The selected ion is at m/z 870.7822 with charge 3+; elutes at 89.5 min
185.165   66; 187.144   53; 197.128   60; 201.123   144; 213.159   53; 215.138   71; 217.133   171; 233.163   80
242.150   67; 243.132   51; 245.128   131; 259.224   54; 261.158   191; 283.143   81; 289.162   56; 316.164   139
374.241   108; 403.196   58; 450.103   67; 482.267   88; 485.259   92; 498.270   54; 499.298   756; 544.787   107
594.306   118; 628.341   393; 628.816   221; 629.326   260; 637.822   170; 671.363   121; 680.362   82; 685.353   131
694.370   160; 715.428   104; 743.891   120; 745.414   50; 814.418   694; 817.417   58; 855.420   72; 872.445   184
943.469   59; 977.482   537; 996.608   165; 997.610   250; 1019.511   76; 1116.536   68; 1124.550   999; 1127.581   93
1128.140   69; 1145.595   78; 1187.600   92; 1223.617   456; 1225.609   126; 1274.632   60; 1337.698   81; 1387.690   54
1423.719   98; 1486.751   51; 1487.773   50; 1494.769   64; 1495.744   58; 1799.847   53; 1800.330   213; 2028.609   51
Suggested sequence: KGKELDSNPFASLVFYWEPLNR
Assignment confidence: 99%
PTMs: none; Molecular formula: C122H180N30O34; Intensity explained: 67%; Backbone bonds with an ion: 12 of 21; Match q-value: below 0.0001; Organism: Homo sapiens
Annotated peaks: internal LV-28 = 185.165; internal SL = 201.123; internal LV = 213.159; internal EL-28 = 215.138; internal PF-28 = 217.133; internal EL = 243.132; internal PF = 245.128; y2 = 289.162; internal PFA = 316.164; internal PFAS = 403.196; y4-17 = 482.267; y4 = 499.298; b11(2+) = 594.306; y5 = 628.341; b12-18(2+) = 628.816; b12(2+) = 637.822; b6 = 671.363; b13-18(2+) = 685.353; b13(2+) = 694.370; b14(2+) = 743.891; y6 = 814.418; b8-17 = 855.420; b8 = 872.445; y7 = 977.482; y8 = 1124.550; b11 = 1187.600; y9 = 1223.617; b12 = 1274.632; y11 = 1423.719; y12 = 1494.769

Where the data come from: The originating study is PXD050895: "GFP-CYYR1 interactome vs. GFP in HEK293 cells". Sample species: Homo sapiens. Sample conditions: strain: HEK293; material: cell lysate; extract: GFP-Trap affinity pull-down. The digest was prepared with trypsin. Fragmentation was carried out by HCD, with Q Exactive HF-X as the instrument.